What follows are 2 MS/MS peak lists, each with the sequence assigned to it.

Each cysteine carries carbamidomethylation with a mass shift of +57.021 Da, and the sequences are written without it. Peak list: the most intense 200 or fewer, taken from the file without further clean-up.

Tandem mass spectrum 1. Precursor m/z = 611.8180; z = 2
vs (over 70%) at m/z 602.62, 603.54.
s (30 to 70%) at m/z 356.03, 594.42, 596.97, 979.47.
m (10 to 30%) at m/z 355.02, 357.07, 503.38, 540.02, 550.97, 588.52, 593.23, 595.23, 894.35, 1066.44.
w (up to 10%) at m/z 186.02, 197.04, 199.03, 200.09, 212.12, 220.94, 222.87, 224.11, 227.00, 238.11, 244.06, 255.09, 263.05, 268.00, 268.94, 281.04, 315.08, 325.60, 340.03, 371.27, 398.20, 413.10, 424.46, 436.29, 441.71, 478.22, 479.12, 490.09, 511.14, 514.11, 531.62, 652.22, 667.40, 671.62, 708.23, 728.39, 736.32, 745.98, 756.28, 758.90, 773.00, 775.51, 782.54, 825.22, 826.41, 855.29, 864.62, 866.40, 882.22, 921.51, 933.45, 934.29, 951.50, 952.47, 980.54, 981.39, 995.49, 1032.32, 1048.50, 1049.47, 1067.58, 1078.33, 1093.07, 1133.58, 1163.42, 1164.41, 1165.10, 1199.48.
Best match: RSPGPGPSQSPR - near certain
Calculated mass: 1221.6214 Da
Error: +0.0 ppm
Explained intensity: 26%
Cleavages seen: 7 of 11
Protein: Calmodulin-regulated spectrin-associated protein 3 (CAMSAP3, Q9P1Y5)
Assignments:
  602.62 p-H2O 2+
  979.47 y10
  1066.44 y11
  1067.58 y11 iso1
  728.39 y7
  951.50 b10
  980.54 y10 iso1
  933.45 b10-H2O
  736.32 b8
  478.22 b5-NH3
  255.09 y2-NH3
  441.71 y9 2+
  398.20 b4
  1049.47 y11-NH3

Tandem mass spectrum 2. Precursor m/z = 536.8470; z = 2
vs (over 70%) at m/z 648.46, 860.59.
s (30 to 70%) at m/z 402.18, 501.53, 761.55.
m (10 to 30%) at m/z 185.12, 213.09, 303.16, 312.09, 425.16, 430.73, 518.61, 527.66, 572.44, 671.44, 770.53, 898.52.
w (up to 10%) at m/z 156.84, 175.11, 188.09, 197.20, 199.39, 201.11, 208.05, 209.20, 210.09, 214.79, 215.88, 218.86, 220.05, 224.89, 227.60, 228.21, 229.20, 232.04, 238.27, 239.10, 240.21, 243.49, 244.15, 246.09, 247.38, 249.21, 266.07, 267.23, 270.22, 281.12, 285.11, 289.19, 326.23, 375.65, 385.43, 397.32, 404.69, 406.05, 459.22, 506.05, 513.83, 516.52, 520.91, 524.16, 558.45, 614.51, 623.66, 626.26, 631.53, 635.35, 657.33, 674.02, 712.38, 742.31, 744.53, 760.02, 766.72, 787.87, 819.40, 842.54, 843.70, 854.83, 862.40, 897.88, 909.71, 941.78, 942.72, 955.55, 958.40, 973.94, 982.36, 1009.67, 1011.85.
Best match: VLVLFVVQR - near certain
Calculated mass: 1071.6805 Da
Error: -0.9 ppm
Explained intensity: 85%
Cleavages seen: 7 of 8
Assignments:
  648.46 y5
  860.59 y7
  761.55 y6
  501.53 y4
  402.18 y3
  671.44 b6
  425.16 b4
  770.53 b7
  312.09 b3
  572.44 b5
  303.16 y2
  213.09 b2
  898.52 b8
  185.12 a2
  430.73 y7 2+
  527.66 p-H2O 2+
  397.32 a4
  843.70 y7-NH3
  175.11 y1
  744.53 y6-NH3
  631.53 y5-NH3
  842.54 y7-H2O

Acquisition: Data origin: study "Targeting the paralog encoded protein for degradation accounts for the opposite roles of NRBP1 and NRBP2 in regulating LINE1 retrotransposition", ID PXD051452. Species: Homo sapiens. The peptides come from proteins digested with trypsin. Low-resolution MS/MS; allow 0.5 m/z on fragment masses.